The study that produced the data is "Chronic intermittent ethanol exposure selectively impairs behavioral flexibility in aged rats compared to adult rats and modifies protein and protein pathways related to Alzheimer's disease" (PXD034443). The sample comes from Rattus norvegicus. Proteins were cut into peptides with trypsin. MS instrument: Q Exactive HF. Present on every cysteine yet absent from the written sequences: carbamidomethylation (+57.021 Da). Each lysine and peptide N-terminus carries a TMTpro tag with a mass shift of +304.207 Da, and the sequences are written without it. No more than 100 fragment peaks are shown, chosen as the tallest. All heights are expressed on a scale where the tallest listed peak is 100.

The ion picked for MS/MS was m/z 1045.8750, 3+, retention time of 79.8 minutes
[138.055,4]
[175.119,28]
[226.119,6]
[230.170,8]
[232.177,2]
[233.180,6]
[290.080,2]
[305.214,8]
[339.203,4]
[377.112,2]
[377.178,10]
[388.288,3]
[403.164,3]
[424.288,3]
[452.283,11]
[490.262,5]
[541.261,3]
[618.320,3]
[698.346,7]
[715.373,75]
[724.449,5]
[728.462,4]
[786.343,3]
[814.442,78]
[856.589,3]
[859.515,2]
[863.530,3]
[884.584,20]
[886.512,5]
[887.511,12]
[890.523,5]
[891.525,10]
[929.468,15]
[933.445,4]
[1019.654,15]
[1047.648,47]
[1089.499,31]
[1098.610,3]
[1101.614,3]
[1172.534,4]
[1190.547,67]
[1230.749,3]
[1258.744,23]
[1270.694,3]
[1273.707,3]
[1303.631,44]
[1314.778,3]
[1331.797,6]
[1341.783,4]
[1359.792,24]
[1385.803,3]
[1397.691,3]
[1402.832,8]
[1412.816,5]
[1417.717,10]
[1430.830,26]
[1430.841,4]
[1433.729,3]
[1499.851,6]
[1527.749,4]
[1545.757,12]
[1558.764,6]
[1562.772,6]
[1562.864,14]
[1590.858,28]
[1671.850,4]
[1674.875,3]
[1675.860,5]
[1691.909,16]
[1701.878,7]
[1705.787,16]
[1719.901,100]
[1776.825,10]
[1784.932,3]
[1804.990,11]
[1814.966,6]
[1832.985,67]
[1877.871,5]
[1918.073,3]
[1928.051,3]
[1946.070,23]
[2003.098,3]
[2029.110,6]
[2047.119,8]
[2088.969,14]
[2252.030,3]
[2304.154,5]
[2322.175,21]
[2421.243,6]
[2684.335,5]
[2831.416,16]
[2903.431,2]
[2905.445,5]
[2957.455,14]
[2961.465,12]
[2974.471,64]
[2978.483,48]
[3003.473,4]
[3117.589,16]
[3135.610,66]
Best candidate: FKYPNTACELLTCDVPQISDR
Probability correct: 0.99
PTMs: only the fixed ones | Calculated mass: 3134.6026 Da | Precursor error: +0.2 ppm | Explained intensity: 76% | From protein: Protein phosphatase 6, regulatory subunit 2 (Ppp6r2, A0A0G2JV49) | Organism: Rattus norvegicus | Order taken from the database: P4-N5, S19-D20
Annotation: 175.119 is y1 +R, 377.178 is y3 +SD, 490.262 is y4 +I, 618.320 is y5 +Q, 715.373 is y6 +P, 814.442 is y7 +V, 929.468 is y8 +D, 1089.499 is y9 +C, 1190.547 is y10 +T, 1303.631 is y11 +L, 1545.757 is y13 +EL, 1705.787 is y14 +C, 1776.825 is y15 +A, 1877.871 is y16 +T, 2088.969 is y18 +PN, 2252.030 is y19 +Y, 2684.335 is y20 +K, 452.283 is b1 +F, 884.584 is b2 +K, 1047.648 is b3 +Y, 1258.744 is b5 +PN, 1359.792 is b6 +T, 1430.830 is b7 +A, 1590.858 is b8 +C, 1719.901 is b9 +E, 1832.985 is b10 +L, 1946.070 is b11 +L, 2047.119 is b12 +T, 2322.175 is b14 +CD, 2421.243 is b15 +V, 698.346 is y6-17, 1172.534 is y10-18, 1527.749 is y13-18, 1341.783 is b6-18, 1412.816 is b7-18, 1701.878 is b9-18, 1814.966 is b10-18, 1928.051 is b11-18, 2029.110 is b12-18, 2304.154 is b14-18, 424.288 is a1, 856.589 is a2, 1019.654 is a3, 1230.749 is a5, 1331.797 is a6, 1402.832 is a7, 1562.864 is a8, 1691.909 is a9, 1804.990 is a10, 1918.073 is a11, 3135.610 is precursor, 226.119 is int. PQ, 290.080 is int. CE, 339.203 is int. PQI, 377.112 is int. TCD, 403.164 is int. CEL, 541.261 is int. PQISD, 305.214 is whole tag